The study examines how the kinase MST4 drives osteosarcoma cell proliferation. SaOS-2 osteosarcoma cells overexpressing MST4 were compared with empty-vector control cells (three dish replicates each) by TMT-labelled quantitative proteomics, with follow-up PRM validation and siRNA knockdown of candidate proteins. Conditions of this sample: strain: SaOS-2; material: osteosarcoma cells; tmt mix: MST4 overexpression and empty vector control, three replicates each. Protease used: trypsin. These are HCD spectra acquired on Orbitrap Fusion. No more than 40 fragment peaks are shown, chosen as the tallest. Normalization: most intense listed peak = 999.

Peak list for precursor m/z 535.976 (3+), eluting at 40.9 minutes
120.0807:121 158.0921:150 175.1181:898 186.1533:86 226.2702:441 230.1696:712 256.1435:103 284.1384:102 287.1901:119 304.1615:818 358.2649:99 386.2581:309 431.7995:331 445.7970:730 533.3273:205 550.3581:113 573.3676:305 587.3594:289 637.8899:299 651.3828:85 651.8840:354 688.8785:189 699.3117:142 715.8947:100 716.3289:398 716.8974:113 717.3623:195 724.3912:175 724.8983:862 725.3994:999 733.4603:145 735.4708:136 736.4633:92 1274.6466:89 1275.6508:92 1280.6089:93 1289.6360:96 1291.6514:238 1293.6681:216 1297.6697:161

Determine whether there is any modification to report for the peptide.
Affirmative: a TMT 6/10/11-plex tag on the N-terminus and a TMT 6/10/11-plex tag on K4.

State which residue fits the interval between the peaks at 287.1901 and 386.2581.
The residue mass of valine (V) is 99.0684, which matches the gap of 99.0680.

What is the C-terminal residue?
Arginine, R.

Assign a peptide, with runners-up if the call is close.
[TMT6plex]-GVFK[TMT6plex]PWEER
Estimated confidence: 99%

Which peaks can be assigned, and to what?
{"120.0807": "imm F", "158.0921": "y1-NH3", "175.1181": "y1", "230.1696": "whole tag", "256.1435": "int(PW-CO)", "284.1384": "int(PW)", "287.1901": "b1", "304.1615": "y2", "358.2649": "a2", "386.2581": "b2", "445.7970": "b4++", "533.3273": "b3", "587.3594": "b6++", "651.8840": "b7++", "699.3117": "y5-NH3", "716.3289": "y5"}

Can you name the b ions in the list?
b1, b2, b3, b4, b6 and b7.

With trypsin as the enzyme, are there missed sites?
There are none.

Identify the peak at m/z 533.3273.
At m/z 533.3273 the ion is b3, which denotes the first 3 residues (GVF), charge 1+.

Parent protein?
PITH domain-containing protein 1 (PITHD1, Q9GZP4), residues 53 to 61.